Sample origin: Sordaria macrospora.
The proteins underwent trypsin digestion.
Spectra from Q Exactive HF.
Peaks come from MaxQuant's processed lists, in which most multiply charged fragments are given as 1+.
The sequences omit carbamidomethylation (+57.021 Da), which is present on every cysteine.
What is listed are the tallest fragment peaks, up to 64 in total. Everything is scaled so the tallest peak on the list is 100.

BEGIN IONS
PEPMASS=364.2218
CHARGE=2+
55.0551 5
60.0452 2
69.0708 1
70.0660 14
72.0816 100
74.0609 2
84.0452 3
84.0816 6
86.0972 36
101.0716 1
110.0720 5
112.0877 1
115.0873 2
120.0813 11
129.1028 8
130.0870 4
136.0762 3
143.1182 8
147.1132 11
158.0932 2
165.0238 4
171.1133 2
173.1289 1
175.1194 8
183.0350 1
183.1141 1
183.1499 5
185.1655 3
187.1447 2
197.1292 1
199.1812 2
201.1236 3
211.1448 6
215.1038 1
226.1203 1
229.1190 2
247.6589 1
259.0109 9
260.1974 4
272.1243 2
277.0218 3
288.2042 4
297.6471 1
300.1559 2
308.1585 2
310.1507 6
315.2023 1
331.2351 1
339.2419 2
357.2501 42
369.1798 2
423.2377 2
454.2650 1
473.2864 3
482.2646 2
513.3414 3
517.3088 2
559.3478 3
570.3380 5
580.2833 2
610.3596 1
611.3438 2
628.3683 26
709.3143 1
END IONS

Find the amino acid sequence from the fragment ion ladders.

The precursor appears at m/z 364.2218 with charge 2+; its neutral mass is 726.429 Da.

Reading the y ions from the C-terminus, with water plus a proton (19.018) as the start:
y1 147.1132: +128.0954 = K
y2 260.1974: +113.0842 = L/I
y3 357.2501: +97.0527 = P
y ion 513.3414: +156.0913 = a gap that may be R, or G + V (this step gives no order)
y ion 628.3683: +115.0269 = a gap consistent with D
Remaining mass between the last y ion and MH+: 99.07 = V

We read the b series from the N-terminus, starting from a proton (1.007):
b2 215.1038: +214.0965 = a gap that may be D + V (this step gives no order)
b3 272.1243: +57.0205 = G

Across the two ladders, b 272.1243 to the complement of y 357.2501: 99.07 = V

Partial sequence: V[gap 115.0269]GVPLK. L = Leu or Ile.

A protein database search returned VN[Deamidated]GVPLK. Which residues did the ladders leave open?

115.0269 Da is N[Deamidated], whose residues add up to 115.027.
Whole peptide: calculated 726.428 Da, measured 726.429.

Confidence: high, 99%
Fragment ions: 147.1132 y1 +K | 260.1974 y2 +L | 357.2501 y3 +P | 513.3414 y5 +GV | 628.3683 y6 +N[Deamidated] | 215.1038 b2 +VN[Deamidated] | 272.1243 b3 +G | 129.1028 y1-H2O | 130.0870 y1-NH3 | 339.2419 y3-H2O | 611.3438 y6-NH3 | 183.1499 int. PL-CO | 197.1292 int. VP | 211.1448 int. PL | 369.1798 int. N[Deamidated]GVP | 70.0660 Imm-P | 72.0816 Imm-V | 84.0816 Imm-K-NH3 | 86.0972 Imm-L/I